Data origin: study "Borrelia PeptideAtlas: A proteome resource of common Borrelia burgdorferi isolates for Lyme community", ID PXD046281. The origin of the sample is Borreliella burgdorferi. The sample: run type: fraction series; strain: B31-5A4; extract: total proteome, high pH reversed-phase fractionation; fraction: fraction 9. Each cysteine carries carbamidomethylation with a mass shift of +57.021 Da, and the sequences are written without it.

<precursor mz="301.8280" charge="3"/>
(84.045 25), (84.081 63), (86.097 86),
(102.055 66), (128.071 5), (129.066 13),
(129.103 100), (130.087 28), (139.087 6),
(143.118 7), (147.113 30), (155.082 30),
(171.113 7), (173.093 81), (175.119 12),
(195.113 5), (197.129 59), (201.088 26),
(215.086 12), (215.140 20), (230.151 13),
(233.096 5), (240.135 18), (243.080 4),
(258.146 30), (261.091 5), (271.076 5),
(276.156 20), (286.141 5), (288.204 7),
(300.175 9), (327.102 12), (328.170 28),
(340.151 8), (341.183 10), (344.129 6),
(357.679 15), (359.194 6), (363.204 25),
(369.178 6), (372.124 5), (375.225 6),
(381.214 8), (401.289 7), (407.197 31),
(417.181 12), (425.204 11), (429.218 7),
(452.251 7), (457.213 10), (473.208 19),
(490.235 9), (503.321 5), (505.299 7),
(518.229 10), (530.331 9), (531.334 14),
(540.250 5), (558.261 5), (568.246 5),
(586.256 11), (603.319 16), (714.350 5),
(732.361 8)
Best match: GLSGN(deam)VVEK - 0.85; or GLSGNVVEK via the M+1 peak - 0.05
PTMs: deamidation on N5
Molecular formula: C38H66N10O15
Calculated monoisotopic mass: 902.4709 Da
Error: -9.7 ppm
Share of listed intensity explained: 43%
Order not fixed by the main ion series: G1-L2, G4-V6
Fragment matches (first sequence):
84.05 → immonium E-H2O
84.08 → immonium K-NH3
86.10 → immonium L/I
102.06 → immonium E
129.10 → y1-H2O+
130.09 → y1-NH3+
143.12 → a2+
147.11 → y1+
171.11 → b2+
230.15 → a3+
240.14 → b3-H2O+
258.15 → b3+
276.16 → y2+
375.23 → y3+